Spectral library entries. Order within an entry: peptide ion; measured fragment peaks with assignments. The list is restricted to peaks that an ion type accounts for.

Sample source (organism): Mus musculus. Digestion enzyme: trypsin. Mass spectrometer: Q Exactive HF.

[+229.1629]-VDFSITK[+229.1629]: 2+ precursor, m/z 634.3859
120.08[50] [immonium F]
230.17[999] [intact tag]
235.11[22] [int(FS)]
301.24[140] [a1]
329.24[143] [b1]
332.12[25] [int(DFS-H2O)]
350.13[20] [int(DFS)]
376.28[285] [y1]
444.27[421] [b2]
477.32[199] [y2]
563.34[48] [a3]
590.41[54] [y3]
591.33[122] [b3]
650.37[57] [a4]
660.36[53] [b4-H2O]
660.41[41] [y4-NH3]
677.44[96] [y4]
678.37[218] [b4]
763.46[56] [a5]
773.44[21] [b5-H2O]
791.45[73] [b5]
824.51[112] [y5]
892.49[27] [b6]
939.53[86] [y6]
Assignment confidence: very strong

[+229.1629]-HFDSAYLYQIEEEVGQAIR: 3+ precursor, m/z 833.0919
120.08[167] [immonium F]
136.08[999] [immonium Y]
158.09[65] [y1-NH3]
175.12[289] [y1]
186.09[57] [int(GQ)]
215.14[56] [int(IE-CO)]
230.17[603] [intact tag]
241.08[89] [int(EE-H2O)]
243.13[55] [int(IE)]
257.12[76] [int(GQA)]
259.09[69] [int(EE)]
271.18[36] [y2-NH3]
285.16[54] [int(VGQ)]
288.20[57] [y2]
292.13[124] [int(YQ)]
315.17[89] [b3^2]
349.68[158] [b4-H2O^2]
358.68[146] [b4^2]
359.24[72] [y3]
367.23[173] [b1]
385.20[147] [b5-H2O^2]
394.20[162] [b5^2]
475.73[118] [b6^2]
514.30[59] [b2]
532.27[49] [b7^2]
544.32[205] [y5]
629.32[237] [b3]
643.39[164] [y6]
698.35[63] [b4-H2O]
716.36[179] [b4]
759.40[101] [a5]
769.38[92] [b5-H2O]
772.43[96] [y7]
787.39[546] [b5]
901.47[125] [y8]
922.46[152] [a6]
950.46[399] [b6]
1012.51[36] [y9-H2O]
1030.52[178] [y9]
1035.55[39] [a7]
1063.54[175] [b7]
1143.60[110] [y10]
1226.60[37] [b8]
Assignment confidence: very strong